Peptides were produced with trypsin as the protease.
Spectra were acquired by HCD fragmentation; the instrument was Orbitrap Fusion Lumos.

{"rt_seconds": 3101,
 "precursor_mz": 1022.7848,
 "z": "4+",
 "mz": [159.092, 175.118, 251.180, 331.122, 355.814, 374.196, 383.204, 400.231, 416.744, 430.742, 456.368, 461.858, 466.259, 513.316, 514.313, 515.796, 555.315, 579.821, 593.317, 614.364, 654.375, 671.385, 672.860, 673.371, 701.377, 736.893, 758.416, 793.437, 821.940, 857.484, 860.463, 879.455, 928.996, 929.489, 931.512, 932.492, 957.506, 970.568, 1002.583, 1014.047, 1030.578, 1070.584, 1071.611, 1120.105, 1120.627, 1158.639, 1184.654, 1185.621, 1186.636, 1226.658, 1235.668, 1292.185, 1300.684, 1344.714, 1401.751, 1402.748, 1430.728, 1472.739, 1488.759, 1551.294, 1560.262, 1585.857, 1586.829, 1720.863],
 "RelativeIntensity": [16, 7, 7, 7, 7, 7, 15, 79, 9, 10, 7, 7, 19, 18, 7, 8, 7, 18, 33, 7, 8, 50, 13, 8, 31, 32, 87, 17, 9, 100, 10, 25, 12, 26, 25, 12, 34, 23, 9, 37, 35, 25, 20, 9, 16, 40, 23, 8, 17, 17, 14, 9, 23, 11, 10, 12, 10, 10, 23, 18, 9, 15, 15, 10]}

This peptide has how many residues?
Peptide length = 39 residues.

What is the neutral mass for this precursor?
Taking the proton mass 1.00728 off the m/z and then multiplying by 4 gives 4087.110 Da.

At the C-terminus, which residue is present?
Residue: arginine (R).

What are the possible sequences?
RHEGLPGLAVQWGAIGDVGILVETMSTNDTIVSGTLPQR (99%)

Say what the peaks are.
| m/z | ion |
|---|---|
| 159.092 | imm W |
| 175.118 | y1 |
| 331.122 | int(TND) |
| 374.196 | b7++ |
| 383.204 | y3-NH3 |
| 400.231 | y3 |
| 430.742 | b8++ |
| 466.259 | b9++ |
| 513.316 | y4 |
| 515.796 | b10++ |
| 579.821 | b11++ |
| 593.317 | b5 |
| 614.364 | y5 |
| 671.385 | y6 |
| 672.860 | b12++ |
| 701.377 | b13++ |
| 736.893 | b14++ |
| 758.416 | y7 |
| 793.437 | b15++ |
| 821.940 | b16++ |
| 857.484 | y8 |
| 860.463 | b8 |
| 879.455 | b17++ |
| 928.996 | b18++ |
| 931.512 | b9 |
| 957.506 | b19++ |
| 970.568 | y9 |
| 1002.583 | a10 |
| 1014.047 | b20++ |
| 1030.578 | b10 |
| 1070.584 | b21++ |
| 1071.611 | y10 |
| 1120.105 | b22++ |
| 1158.639 | b11 |
| 1184.654 | b23++ |
| 1186.636 | y11 |
| 1226.658 | b24-NH3++ |
| 1292.185 | b25-NH3++ |
| 1300.684 | y12 |
| 1344.714 | b12 |
| 1401.751 | b13 |
| 1402.748 | b13 M+1 |
| 1488.759 | y14 |
| 1551.294 | b30-NH3++ |
| 1585.857 | b15 |
| 1720.863 | y16 |

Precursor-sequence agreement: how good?
We calculate m/z 1022.7863, so the error is -1.5 ppm.

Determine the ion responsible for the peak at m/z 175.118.
Ion: y1. m/z: 175.118. Corresponds to the last residue (R), charge 1+.

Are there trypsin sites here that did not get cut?
Cleavage did not occur after R1; the total is 1.